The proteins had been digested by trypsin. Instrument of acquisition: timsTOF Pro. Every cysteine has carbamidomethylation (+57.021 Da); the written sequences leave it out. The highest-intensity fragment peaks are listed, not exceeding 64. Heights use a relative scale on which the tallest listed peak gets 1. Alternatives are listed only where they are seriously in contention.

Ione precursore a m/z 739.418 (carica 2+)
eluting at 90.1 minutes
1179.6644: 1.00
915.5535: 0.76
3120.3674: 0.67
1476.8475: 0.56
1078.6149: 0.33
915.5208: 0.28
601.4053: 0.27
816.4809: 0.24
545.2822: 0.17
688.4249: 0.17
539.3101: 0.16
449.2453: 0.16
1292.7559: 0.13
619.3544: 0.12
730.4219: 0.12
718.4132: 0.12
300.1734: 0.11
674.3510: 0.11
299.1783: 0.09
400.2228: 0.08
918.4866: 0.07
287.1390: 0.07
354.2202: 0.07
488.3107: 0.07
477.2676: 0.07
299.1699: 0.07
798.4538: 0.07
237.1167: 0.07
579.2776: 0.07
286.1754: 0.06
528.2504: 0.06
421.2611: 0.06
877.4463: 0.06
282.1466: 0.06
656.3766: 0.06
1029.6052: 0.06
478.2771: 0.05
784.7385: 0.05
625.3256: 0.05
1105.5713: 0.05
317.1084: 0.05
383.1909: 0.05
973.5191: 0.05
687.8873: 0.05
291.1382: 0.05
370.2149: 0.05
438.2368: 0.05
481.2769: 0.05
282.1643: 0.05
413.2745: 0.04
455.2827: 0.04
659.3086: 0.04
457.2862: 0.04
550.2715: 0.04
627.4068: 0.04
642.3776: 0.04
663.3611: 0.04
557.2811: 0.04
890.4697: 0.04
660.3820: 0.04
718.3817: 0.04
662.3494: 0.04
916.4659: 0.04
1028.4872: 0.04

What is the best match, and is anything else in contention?
NAITYVQSLLDLK
Conf.: secure, 99%
Lower-ranked matches: none close

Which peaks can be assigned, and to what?
488.3107  y4
688.4249  y6 +SL
816.4809  y7 +Q
915.5535  y8 +V
1078.6149  y9 +Y
1179.6644  y10 +T
1292.7559  y11 +I
299.1699  b3 +NAI
400.2228  b4 +T
662.3494  b6 +YV
877.4463  b8 +QS
282.1466  b3-NH3
383.1909  b4-NH3
545.2822  b5-H2O
730.4219  precursor-H2O^2+
286.1754  internal AIT